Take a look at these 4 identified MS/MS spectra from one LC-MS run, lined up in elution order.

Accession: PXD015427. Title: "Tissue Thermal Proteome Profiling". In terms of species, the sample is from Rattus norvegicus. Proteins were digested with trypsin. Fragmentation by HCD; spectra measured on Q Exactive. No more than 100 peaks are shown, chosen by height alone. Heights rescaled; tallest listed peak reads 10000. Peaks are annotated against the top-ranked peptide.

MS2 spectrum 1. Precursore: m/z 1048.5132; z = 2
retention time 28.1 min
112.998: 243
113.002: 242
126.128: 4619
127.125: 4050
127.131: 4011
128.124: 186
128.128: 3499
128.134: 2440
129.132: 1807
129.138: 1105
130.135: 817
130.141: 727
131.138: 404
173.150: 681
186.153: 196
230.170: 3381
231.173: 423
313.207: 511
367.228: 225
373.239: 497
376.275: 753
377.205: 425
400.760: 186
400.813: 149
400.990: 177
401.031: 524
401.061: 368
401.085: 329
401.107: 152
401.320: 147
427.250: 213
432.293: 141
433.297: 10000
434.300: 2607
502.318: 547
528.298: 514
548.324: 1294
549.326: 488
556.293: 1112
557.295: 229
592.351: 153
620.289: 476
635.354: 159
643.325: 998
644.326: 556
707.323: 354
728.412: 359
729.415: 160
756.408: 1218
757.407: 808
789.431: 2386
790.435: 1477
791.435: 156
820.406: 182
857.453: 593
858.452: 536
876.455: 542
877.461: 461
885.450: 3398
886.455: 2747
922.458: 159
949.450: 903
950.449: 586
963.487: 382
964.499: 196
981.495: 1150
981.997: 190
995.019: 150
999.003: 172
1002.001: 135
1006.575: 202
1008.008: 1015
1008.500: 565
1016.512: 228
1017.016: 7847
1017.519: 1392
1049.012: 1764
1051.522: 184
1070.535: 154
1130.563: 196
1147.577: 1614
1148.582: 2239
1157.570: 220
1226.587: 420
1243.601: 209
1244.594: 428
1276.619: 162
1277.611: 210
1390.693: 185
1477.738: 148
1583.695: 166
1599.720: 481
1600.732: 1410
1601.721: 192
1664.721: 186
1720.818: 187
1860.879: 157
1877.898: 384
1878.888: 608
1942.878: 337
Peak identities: 126.128 (tag reporter), 127.125 (tag reporter), 127.131 (tag reporter), 128.124 (tag reporter), 128.128 (tag reporter), 128.134 (tag reporter), 129.132 (tag reporter), 129.138 (tag reporter), 130.135 (tag reporter), 130.141 (tag reporter), 131.138 (tag reporter), 230.170 (cleaved tag), 231.173 (cleaved tag iso1), 376.275 (y1+), 377.205 (b1+), 427.250 (b2-CH4SO+), 433.297 (y2+), 434.300 (y2+ iso1), 548.324 (y3+), 549.326 (y3+ iso1), 556.293 (b3-CH4SO+), 557.295 (b3-CH4SO+ iso1), 620.289 (b3+), 635.354 (y4+), 643.325 (b4-CH4SO+), 644.326 (b4-CH4SO+ iso1), 707.323 (b4+), 756.408 (b5-CH4SO+), 757.407 (b5-CH4SO+ iso1), 789.431 (y6+), 790.435 (y6+ iso1), 791.435 (y6+ iso2), 820.406 (b5+), 876.455 (y7+), 877.461 (y7+ iso1), 885.450 (b6-CH4SO+), 886.455 (b6-CH4SO+ iso1), 949.450 (b6+), 950.449 (b6+ iso1), 963.487 (y8+), 1016.512 (prec-CH4SO++), 1147.577 (y10+), 1148.582 (y10+ iso1), 1243.601 (b10-CH4SO+), 1276.619 (y11+), 1277.611 (y11+ iso1)
Peptide candidates:
1. (tmt)-M(ox)NESLEPSSSPGSN(deam)GK(tmt) | 0.99
Chemical formula: C80[13C]8H144N20[15N]2O34S; Protein match: GTP-binding protein Rab-3D (Rab3d, Q63942); Measured neutral mass: 2095.012 Da

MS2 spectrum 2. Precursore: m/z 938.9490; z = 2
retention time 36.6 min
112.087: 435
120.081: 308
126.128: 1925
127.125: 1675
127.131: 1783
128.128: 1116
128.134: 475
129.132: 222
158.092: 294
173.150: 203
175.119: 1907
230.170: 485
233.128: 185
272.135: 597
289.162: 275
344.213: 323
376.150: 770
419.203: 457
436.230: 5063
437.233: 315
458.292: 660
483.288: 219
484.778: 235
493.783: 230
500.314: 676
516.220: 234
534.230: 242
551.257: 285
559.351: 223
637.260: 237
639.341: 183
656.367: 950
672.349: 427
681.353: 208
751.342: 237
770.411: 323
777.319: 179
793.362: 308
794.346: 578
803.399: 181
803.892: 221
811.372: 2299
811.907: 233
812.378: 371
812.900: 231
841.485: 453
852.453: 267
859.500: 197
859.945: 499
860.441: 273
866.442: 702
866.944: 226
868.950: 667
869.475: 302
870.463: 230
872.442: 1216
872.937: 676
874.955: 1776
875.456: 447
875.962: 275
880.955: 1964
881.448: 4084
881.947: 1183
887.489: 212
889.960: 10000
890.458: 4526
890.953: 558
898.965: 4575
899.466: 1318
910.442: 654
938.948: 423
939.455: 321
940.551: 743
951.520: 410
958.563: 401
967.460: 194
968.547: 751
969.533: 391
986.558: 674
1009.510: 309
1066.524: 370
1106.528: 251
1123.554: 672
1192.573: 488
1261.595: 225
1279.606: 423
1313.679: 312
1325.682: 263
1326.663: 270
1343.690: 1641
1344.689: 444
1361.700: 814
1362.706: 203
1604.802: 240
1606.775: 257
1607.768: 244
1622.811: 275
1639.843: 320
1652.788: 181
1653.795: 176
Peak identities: 112.087 (imm. R-NH3), 120.081 (imm. F), 126.128 (tag reporter), 127.125 (tag reporter), 127.131 (tag reporter), 128.128 (tag reporter), 128.134 (tag reporter), 129.132 (tag reporter), 158.092 (y1-NH3+), 175.119 (y1+), 230.170 (cleaved tag), 272.135 (y2-NH3+), 289.162 (y2+), 344.213 (b1+), 376.150 (PYD internal), 419.203 (y3-NH3+), 436.230 (y3+), 437.233 (y3+ iso1), 483.288 (b2-NH3+), 484.778 (b7-H3PO4++), 500.314 (b2+), 534.230 (y4-NH3+), 551.257 (y4+), 559.351 (a3+), 637.260 (y10-NH3++), 656.367 (b4-H3PO4+), 672.349 (b10-H3PO4++), 770.411 (b5-H3PO4+), 793.362 (y6-H2O+), 794.346 (y6-NH3+), 811.372 (y6+), 812.378 (y6+ iso1), 869.475 (b6-H3PO4+), 889.960 (prec-H3PO4++), 890.458 (prec-H3PO4++ iso1), 890.953 (prec-H3PO4++ iso2), 910.442 (y7+), 938.948 (prec++), 939.455 (a6+), 967.460 (b6+), 968.547 (b7-H3PO4+), 1009.510 (y8+), 1066.524 (b7+), 1106.528 (y9-NH3+), 1123.554 (y9+), 1192.573 (y10-H3PO4+), 1279.606 (y11-H3PO4+), 1343.690 (b10-H3PO4+), 1344.689 (b10-H3PO4+ iso1), 1604.802 (b12-H3PO4+)
Peptide candidates:
1. (tmt)-NRSS(ph)NVVPYDFNR | 0.98
Chemical formula: C75[13C]4H123N23[15N]O27P; Measured neutral mass: 1875.883 Da

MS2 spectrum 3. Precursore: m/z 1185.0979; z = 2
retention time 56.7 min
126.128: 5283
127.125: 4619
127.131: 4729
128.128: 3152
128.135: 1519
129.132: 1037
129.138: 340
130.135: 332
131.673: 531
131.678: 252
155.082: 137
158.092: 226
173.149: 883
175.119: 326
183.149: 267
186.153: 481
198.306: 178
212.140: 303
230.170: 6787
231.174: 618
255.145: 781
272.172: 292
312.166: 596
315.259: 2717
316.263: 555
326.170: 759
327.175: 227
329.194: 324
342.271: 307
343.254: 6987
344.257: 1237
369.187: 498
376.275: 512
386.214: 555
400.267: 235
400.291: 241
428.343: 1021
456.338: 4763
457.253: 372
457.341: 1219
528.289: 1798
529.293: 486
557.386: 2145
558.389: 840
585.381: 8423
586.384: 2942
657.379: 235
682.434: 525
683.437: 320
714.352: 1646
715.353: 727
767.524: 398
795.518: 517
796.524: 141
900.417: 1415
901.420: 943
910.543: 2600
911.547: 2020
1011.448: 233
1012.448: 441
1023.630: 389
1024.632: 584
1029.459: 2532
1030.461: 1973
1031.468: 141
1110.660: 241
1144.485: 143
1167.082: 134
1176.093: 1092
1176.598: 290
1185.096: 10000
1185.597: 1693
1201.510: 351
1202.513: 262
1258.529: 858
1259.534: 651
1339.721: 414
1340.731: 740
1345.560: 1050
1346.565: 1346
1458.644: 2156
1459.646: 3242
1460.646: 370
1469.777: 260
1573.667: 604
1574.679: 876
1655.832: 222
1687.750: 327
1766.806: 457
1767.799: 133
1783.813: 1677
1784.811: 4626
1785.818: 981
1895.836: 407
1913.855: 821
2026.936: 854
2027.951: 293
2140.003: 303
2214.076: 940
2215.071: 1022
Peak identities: 126.128 (tag reporter), 127.125 (tag reporter), 127.131 (tag reporter), 128.128 (tag reporter), 128.135 (tag reporter), 129.132 (tag reporter), 129.138 (tag reporter), 130.135 (tag reporter), 155.082 (GP internal), 158.092 (y1-NH3+), 175.119 (y1+), 230.170 (cleaved tag), 231.174 (cleaved tag iso1), 255.145 (y2-NH3+), 272.172 (y2+), 312.166 (y3-NH3+), 315.259 (a1+), 316.263 (a1+ iso1), 326.170 (PLD internal), 327.175 (PLD internal iso1), 329.194 (y3+), 343.254 (b1+), 344.257 (b1+ iso1), 369.187 (y4-NH3+), 386.214 (y4+), 428.343 (a2+), 456.338 (b2+), 457.253 (y5+), 457.341 (b2+ iso1), 528.289 (y6+), 529.293 (y6+ iso1), 557.386 (a3+), 558.389 (a3+ iso1), 585.381 (b3+), 586.384 (b3+ iso1), 682.434 (b4+), 683.437 (b4+ iso1), 714.352 (y8+), 715.353 (y8+ iso1), 767.524 (a5+), 795.518 (b5+), 796.524 (b5+ iso1), 900.417 (y10+), 901.420 (y10+ iso1), 910.543 (b6+), 911.547 (b6+ iso1), 1011.448 (y11-H2O+), 1012.448 (y11-H2O+ iso1), 1023.630 (b7+), 1024.632 (b7+ iso1), 1029.459 (y11+), 1030.461 (y11+ iso1), 1031.468 (y11+ iso2), 1110.660 (b8+), 1144.485 (y12+), 1201.510 (y13+), 1202.513 (y13+ iso1), 1258.529 (y14+), 1259.534 (y14+ iso1), 1339.721 (b11+), 1340.731 (b11+ iso1), 1345.560 (y15+), 1346.565 (y15+ iso1), 1458.644 (y16+), 1459.646 (y16+ iso1), 1460.646 (y16+ iso2), 1573.667 (y17+), 1574.679 (y17+ iso1), 1783.813 (y19+), 1784.811 (y19+ iso1), 1785.818 (y19+ iso2), 1895.836 (y20-NH3+)
Peptide candidates:
1. (tmt)-LLEPLDLSGGDEGEGEAAGGPR via the M+1 peak | 0.99
Chemical formula: C97[13C]4H163N26[15N]O38; Measured neutral mass: 2368.181 Da (M+1 peak)

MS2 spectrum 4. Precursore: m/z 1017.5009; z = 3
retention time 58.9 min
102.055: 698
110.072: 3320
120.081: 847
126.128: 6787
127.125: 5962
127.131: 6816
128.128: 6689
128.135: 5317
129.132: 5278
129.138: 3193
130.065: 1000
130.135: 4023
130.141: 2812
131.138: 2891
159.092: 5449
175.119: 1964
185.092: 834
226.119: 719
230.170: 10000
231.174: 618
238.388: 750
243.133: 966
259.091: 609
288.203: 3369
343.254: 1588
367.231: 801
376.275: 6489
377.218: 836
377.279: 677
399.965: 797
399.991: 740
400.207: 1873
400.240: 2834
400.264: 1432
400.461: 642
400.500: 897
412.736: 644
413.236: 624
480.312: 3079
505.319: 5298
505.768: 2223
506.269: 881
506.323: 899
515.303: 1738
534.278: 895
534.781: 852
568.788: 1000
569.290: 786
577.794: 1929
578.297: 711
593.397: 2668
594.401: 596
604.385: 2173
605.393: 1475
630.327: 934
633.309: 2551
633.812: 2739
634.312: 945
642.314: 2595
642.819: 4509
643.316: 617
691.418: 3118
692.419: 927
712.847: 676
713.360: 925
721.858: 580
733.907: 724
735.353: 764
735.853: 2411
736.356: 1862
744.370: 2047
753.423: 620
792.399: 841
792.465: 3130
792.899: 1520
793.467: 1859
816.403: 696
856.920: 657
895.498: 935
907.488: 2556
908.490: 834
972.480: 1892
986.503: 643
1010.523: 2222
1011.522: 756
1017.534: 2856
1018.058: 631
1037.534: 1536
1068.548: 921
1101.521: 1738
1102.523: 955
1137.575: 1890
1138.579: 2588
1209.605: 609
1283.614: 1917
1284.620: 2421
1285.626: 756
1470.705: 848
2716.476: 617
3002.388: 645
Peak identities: 102.055 (imm. E), 110.072 (imm. H), 126.128 (tag reporter), 127.125 (tag reporter), 127.131 (tag reporter), 128.128 (tag reporter), 128.135 (tag reporter), 129.132 (tag reporter), 129.138 (tag reporter), 130.135 (tag reporter), 130.141 (tag reporter), 131.138 (tag reporter), 159.092 (imm. W), 230.170 (cleaved tag), 231.174 (cleaved tag iso1), 243.133 (LE internal), 259.091 (EE internal), 343.254 (b1+), 376.275 (y1+), 377.218 (b4++), 377.279 (y1+ iso1), 412.736 (b5++), 413.236 (b5++ iso1), 480.312 (b2+), 505.319 (y2+), 505.768 (b7++), 506.269 (b7++ iso1), 506.323 (y2+ iso1), 534.278 (b8++), 534.781 (b8++ iso1), 568.788 (b9-H2O++), 569.290 (b9-H2O++ iso1), 577.794 (b9++), 578.297 (b9++ iso1), 593.397 (b3+), 594.401 (b3+ iso1), 604.385 (y3+), 605.393 (y3+ iso1), 633.309 (b10-H2O++), 633.812 (b10-H2O++ iso1), 634.312 (b10-H2O++ iso2), 642.314 (b10++), 642.819 (b10++ iso1), 643.316 (b10++ iso2), 691.418 (y4+), 692.419 (y4+ iso1), 735.353 (b11++), 735.853 (b11++ iso1), 736.356 (b11++ iso2), 753.423 (b4+), 792.465 (y5+), 793.467 (y5+ iso1), 895.498 (b6+), 907.488 (y6+), 908.490 (y6+ iso1), 1010.523 (b7+), 1011.522 (b7+ iso1), 1137.575 (y8+), 1138.579 (y8+ iso1), 1283.614 (b10+), 1284.620 (b10+ iso1), 1285.626 (b10+ iso2)
Peptide candidates:
1. (tmt)-LHIC(cam)AADGSEWLEEATEDTSVEK(tmt) via the M+2 peak | 0.99
Chemical formula: C125[13C]8H208N30[15N]2O47S; Measured neutral mass: 3049.481 Da (M+2 peak)